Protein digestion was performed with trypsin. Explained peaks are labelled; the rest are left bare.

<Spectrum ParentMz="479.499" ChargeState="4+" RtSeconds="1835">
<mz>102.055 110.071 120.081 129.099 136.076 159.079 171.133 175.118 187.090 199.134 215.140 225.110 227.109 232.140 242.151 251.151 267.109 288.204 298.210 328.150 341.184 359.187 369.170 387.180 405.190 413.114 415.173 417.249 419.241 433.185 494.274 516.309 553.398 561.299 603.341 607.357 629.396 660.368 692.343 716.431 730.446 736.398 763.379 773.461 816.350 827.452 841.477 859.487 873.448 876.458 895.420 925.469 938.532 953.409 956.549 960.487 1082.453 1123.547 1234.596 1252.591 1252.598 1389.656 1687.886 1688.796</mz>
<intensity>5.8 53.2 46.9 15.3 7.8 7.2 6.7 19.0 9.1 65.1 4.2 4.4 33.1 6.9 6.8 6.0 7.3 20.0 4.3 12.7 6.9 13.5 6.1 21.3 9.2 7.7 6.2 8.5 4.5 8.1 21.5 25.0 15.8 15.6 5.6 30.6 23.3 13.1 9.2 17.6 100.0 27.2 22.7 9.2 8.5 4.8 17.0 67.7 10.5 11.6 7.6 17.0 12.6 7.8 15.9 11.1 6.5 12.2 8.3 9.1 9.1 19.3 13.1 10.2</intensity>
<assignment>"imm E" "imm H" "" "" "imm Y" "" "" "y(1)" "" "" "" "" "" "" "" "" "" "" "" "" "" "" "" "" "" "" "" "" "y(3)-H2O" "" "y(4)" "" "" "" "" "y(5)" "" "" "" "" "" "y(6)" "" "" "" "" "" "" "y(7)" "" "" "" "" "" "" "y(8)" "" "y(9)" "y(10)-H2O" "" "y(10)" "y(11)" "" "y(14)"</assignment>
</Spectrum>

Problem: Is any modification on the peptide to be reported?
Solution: No, nothing to report.

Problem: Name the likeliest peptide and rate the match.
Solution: LIGELHEYSHELGYVR, probability 0.99

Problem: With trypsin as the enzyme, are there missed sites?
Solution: No, none.

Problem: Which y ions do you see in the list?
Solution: y1, y4, y5, y6, y7, y8, y9, y10, y11 and y14.

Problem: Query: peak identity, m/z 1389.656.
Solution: m/z 1389.656 is y(11): the last 11 residues (HEYSHELGYVR), charge 1+.